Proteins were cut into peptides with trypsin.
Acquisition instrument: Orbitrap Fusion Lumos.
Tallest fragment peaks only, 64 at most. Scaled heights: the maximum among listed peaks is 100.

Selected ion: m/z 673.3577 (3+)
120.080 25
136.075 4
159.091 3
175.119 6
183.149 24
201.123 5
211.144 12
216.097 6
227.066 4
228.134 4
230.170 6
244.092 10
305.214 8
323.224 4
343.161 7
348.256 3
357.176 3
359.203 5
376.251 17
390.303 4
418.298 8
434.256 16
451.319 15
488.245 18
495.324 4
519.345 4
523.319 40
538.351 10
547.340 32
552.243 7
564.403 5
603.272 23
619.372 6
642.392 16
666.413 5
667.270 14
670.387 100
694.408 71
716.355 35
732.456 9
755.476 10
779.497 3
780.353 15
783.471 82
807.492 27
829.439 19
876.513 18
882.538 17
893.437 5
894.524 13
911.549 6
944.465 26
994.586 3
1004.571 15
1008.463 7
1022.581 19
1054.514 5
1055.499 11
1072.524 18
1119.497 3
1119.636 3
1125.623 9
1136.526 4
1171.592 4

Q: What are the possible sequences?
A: (tmtpro)-AFFLVQDIIDETM(ox)R (prob. 0.99)

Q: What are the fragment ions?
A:
175.119 → y(1)
552.243 → y(4)
667.270 → y(5)
780.353 → y(6)
893.437 → y(7)
1008.463 → y(8)
1136.526 → y(9)
376.251 → b(1)
523.319 → b(2)
670.387 → b(3)
783.471 → b(4)
882.538 → b(5)
1125.623 → b(7)
359.203 → y(3)-CH4SO
488.245 → y(4)-CH4SO
603.272 → y(5)-CH4SO
716.355 → y(6)-CH4SO
829.439 → y(7)-CH4SO
944.465 → y(8)-CH4SO
1072.524 → y(9)-CH4SO
1119.497 → y(9)-NH3
1171.592 → y(10)-CH4SO
348.256 → a(1)
495.324 → a(2)
642.392 → a(3)
755.476 → a(4)
343.161 → internal-VQD
357.176 → internal-QDI
120.080 → immonium F
305.214 → intact tag

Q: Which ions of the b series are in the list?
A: b1, b2, b3, b4, b5 and b7.